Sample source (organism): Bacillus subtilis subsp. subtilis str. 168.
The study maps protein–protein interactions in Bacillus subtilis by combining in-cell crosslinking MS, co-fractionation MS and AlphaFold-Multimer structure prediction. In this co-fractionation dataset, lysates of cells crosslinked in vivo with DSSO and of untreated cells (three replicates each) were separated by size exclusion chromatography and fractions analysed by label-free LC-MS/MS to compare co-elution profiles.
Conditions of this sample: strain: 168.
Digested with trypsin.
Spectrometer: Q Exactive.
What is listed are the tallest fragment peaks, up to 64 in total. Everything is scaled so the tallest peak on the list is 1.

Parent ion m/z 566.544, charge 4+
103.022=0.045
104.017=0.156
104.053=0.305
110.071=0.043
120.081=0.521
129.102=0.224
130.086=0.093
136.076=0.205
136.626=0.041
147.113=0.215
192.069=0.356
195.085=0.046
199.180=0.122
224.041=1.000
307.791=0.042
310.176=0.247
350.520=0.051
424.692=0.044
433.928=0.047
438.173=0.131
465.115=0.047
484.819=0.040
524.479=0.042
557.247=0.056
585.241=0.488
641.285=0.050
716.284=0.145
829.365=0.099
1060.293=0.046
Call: HGENFMILLDSRLDNVVYK
Assignment confidence: 90%
Molecular formula: C101H159N27O30S | Monoisotopic mass: 2262.1467 Da | Explained intensity: 57% | Cleavages seen: 7 of 18 | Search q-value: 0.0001 | Observed mass: 2262.147 Da | Order not fixed by the main ion series: H1-G2, E3-N4, L8-V17
Annotated peaks:
103.022=0.045 "unknown"
104.017=0.156 "unknown"
104.053=0.305 "immonium M"
110.071=0.043 "immonium H"
120.081=0.521 "immonium F"
129.102=0.224 "y1-H2O"
130.086=0.093 "y1-NH3"
136.076=0.205 "immonium Y"
136.626=0.041 "unknown"
147.113=0.215 "y1"
192.069=0.356 "unknown"
195.085=0.046 "b2"
199.180=0.122 "unknown"
224.041=1.000 "unknown"
307.791=0.042 "unknown"
310.176=0.247 "y2"
350.520=0.051 "unknown"
424.692=0.044 "unknown"
433.928=0.047 "unknown"
438.173=0.131 "b4"
465.115=0.047 "unknown"
484.819=0.040 "unknown"
524.479=0.042 "unknown"
557.247=0.056 "a5"
585.241=0.488 "b5"
641.285=0.050 "unknown"
716.284=0.145 "b6"
829.365=0.099 "b7"
1060.293=0.046 "unknown"